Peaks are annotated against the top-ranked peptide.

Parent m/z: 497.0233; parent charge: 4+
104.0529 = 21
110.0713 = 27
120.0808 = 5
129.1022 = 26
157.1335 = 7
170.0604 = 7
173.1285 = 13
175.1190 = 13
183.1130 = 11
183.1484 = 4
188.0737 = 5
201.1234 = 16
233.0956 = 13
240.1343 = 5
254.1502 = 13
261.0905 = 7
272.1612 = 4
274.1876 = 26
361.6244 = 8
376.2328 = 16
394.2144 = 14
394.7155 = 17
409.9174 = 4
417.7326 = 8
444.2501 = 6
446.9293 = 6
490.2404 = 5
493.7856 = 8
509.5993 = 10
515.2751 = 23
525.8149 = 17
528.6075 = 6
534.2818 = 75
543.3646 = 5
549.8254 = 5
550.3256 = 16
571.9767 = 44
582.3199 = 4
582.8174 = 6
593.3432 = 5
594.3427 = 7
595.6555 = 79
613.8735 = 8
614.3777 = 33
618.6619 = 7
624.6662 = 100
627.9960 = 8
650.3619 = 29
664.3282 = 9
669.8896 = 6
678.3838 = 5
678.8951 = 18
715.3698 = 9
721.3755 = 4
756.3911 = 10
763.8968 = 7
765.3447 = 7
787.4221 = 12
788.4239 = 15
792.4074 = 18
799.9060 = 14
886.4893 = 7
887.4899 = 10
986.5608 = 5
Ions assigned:
120.0808,imm(F)
173.1285,a2
175.1190,y1
183.1130,b2-H2O
201.1234,b2
254.1502,b3-H2O
272.1612,b3
274.1876,y2
417.7326,y7 2+
515.2751,y14 3+
534.2818,y15 3+
571.9767,y16 3+
595.6555,y17 3+
624.6662,y18 3+
715.3698,y13-NH3 2+
763.8968,y14-NH3 2+
792.4074,y15-NH3 2+
Best hit: LSALGPGGLNRDRAGFEVR (prob. 90%)
Elemental formula: C85H141N29O26 | Monoisotopic mass: 1984.0603 Da | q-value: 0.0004 | Protein: DNA-directed RNA polymerase subunit beta (rpoB, B2UQY2) | Protein positions: 464-482 | Species: Akkermansia muciniphila | Stretches of unproven order: P6-D12, R13-E17
Looks chimeric with: MEKLVVHGGFTLR [z=3] - b2 261.0905, y5 593.3432, y6 650.3619, y7 787.4221, y8 886.4893

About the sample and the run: The material is from Akkermansia muciniphila ATCC BAA-835. Digestion was done with trypsin. For these measurements the instrument was Orbitrap Exploris 480 and fragmentation was done by HCD.